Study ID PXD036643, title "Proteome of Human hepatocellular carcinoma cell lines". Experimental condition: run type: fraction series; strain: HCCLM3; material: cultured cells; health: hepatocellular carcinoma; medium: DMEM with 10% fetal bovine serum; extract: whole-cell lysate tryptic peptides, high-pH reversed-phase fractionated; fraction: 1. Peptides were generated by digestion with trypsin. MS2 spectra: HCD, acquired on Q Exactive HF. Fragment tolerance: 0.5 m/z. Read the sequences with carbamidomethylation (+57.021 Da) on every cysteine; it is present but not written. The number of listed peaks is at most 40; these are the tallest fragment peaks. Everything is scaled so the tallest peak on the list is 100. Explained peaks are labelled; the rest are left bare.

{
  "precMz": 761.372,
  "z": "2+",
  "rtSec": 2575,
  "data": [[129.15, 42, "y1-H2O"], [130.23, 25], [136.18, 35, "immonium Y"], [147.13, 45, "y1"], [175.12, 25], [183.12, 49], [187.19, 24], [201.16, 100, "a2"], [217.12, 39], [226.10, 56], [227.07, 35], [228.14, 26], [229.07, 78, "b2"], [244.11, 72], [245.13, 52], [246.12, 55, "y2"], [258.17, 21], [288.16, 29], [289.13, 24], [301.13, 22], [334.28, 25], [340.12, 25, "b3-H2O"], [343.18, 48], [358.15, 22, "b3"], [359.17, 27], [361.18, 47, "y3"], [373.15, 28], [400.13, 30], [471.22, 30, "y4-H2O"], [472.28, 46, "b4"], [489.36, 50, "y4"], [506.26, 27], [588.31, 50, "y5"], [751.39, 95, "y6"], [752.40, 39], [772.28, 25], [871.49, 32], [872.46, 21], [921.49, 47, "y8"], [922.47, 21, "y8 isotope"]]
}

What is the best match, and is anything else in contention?
LDENEGIYVQDVK (99%)

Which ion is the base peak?
Peak m/z 201.16 -> a2: the first 2 residues (LD), charge 1+, minus CO.